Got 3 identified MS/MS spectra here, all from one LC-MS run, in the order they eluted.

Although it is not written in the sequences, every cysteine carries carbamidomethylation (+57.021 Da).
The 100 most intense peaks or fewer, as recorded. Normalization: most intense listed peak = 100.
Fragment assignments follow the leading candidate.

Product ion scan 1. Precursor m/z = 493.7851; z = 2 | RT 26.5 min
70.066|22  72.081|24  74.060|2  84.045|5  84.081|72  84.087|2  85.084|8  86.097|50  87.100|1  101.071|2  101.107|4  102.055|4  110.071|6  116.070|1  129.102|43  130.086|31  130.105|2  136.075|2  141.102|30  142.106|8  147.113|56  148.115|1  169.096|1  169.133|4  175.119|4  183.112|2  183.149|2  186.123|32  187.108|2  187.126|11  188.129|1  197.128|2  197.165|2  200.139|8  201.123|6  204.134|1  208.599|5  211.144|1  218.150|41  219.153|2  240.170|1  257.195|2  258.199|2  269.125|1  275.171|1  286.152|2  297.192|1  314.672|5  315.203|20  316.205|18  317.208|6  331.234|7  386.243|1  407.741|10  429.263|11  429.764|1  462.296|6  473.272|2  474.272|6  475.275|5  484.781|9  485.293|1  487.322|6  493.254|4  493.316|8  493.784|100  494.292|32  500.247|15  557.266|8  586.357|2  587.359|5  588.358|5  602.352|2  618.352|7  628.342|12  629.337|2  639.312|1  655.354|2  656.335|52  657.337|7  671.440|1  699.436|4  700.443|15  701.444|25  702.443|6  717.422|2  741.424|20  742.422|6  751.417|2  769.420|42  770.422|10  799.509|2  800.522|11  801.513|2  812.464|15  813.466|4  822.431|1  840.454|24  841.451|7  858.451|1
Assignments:
72.08: imm. V
84.05: imm. E-H2O
84.08: imm. K-NH3
85.08: imm. K-NH3 M+1
86.10: imm. L/I
87.10: imm. L/I M+1
101.11: imm. K
102.06: a1
129.10: y1-H2O
130.09: y1-NH3
130.11: y1-H2O M+1
147.11: y1
148.12: y1 M+1
200.14: y2-H2O
201.12: y2-NH3
218.15: y2
219.15: y2 M+1
269.13: b2-NH3
286.15: b2
331.23: y3
429.26: y8²⁺
429.76: y8²⁺ M+1
484.78: p-H2O²⁺
487.32: y5
493.78: p²⁺
500.25: b4
557.27: b5
602.35: y6
628.34: a6
639.31: b6-NH3
656.34: b6
657.34: b6 M+1
741.42: a7
742.42: a7 M+1
751.42: b7-H2O
769.42: b7
770.42: b7 M+1
812.46: a8
813.47: a8 M+1
840.45: b8
841.45: b8 M+1
Potential peptides:
- ERVDGVLAK (secure, 99%)
Mass error: +0.0 ppm
Cleavages seen: 8 of 8
Taxon: Amycolatopsis mediterranei
Stretches of unproven order: none

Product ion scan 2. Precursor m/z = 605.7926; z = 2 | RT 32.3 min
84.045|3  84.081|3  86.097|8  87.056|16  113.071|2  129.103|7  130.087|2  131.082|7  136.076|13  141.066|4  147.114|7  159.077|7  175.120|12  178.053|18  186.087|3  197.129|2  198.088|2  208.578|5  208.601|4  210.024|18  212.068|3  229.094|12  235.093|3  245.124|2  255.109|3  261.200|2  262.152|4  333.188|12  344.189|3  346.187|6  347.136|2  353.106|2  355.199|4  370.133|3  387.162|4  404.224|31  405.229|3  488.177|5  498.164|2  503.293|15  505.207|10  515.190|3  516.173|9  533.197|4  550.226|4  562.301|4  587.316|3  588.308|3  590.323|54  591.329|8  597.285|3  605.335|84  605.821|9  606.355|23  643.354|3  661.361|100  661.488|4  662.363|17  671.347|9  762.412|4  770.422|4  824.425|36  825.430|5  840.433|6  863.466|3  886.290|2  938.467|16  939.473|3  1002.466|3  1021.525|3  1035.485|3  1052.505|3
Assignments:
87.06: imm. N
131.08: a2
136.08: imm. Y
141.07: b2-H2O
159.08: b2
175.12: y1
229.09: internal-NN
245.12: a3
255.11: b3-H2O
262.15: y2
333.19: y3
370.13: b4-NH3
387.16: b4
404.22: y4
405.23: y4 M+1
503.29: y5
533.20: b5-NH3
550.23: b5
590.32: y6
591.33: y6 M+1
597.29: p-NH3²⁺
643.35: y7-H2O
661.36: y7
662.36: y7 M+1
824.43: y8
825.43: y8 M+1
938.47: y9
939.47: y9 M+1
1035.49: y10-NH3
1052.51: y10
Potential peptides:
- GTNNYASVAASR (secure, 99%)
Mass error: -2.6 ppm
Cleavages seen: 10 of 11
Taxon: Amycolatopsis mediterranei
Stretches of unproven order: G1-T2

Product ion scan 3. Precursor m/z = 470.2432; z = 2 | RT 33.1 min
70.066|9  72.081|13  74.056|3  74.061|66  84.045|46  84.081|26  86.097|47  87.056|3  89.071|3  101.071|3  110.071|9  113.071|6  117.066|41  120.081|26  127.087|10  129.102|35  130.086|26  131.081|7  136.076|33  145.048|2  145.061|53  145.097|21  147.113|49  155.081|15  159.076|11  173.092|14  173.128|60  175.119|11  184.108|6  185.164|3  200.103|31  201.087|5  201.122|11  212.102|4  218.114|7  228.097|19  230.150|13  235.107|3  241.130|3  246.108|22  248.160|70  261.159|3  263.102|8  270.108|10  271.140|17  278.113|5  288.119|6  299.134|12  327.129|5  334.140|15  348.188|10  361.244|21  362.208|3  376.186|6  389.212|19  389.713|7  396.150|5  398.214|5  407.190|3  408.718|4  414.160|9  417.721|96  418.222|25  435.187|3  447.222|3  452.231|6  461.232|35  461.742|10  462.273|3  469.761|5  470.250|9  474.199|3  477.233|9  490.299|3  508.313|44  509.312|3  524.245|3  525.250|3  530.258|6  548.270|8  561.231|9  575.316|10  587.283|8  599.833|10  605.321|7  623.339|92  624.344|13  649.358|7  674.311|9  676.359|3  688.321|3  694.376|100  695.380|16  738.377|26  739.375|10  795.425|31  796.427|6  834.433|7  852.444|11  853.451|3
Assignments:
74.06: imm. T
84.08: imm. K-NH3
86.10: imm. L/I
117.07: a2
120.08: imm. F
129.10: y1-H2O
130.09: y1-NH3
131.08: internal-GT-CO
145.06: b2
145.10: internal-TA-CO
147.11: y1
155.08: internal-TA-H2O
159.08: internal-GT
173.09: internal-TA
218.11: a3
228.10: b3-H2O
230.15: y2-H2O
235.11: internal-DF-CO
246.11: b3
248.16: y2
261.16: internal-FL
263.10: internal-DF
270.11: internal-TAD-H2O
288.12: internal-TAD
299.13: b4-H2O
334.14: internal-ADF
361.24: y3
362.21: internal-FLT
376.19: internal-DFL
389.21: y7-H2O²⁺
389.71: y7-H2O²⁺ M+1
398.21: y7²⁺
414.16: b5-H2O
417.72: y8-H2O²⁺
418.22: y8-H2O²⁺ M+1
435.19: internal-TADF
447.22: internal-ADFL
461.23: p-H2O²⁺
477.23: internal-DFLT
490.30: y4-H2O
508.31: y4
509.31: y4 M+1
561.23: b6-H2O
623.34: y5
624.34: y5 M+1
674.31: b7-H2O
676.36: y6-H2O
694.38: y6
695.38: y6 M+1
795.43: y7
796.43: y7 M+1
834.43: y8-H2O
852.44: y8
853.45: y8 M+1
Potential peptides:
- SGTADFLTK (secure, 99%)
Mass error: +1.0 ppm
Cleavages seen: 8 of 8
Taxon: Amycolatopsis mediterranei
Stretches of unproven order: none

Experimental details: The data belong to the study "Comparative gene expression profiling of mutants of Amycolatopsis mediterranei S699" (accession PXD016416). In terms of species, the sample is from Amycolatopsis mediterranei S699. Cells lysed in SDS/DTT buffer with heat-freeze cycles and bead beating, acetone/TCA precipitation, trypsin digestion (in-solution or in-gel), nanoLC C18 reversed-phase with data-dependent MS/MS on an Orbitrap. Conditions of this sample: material: cells. Digestion protease: trypsin. Instrument | Q Exactive.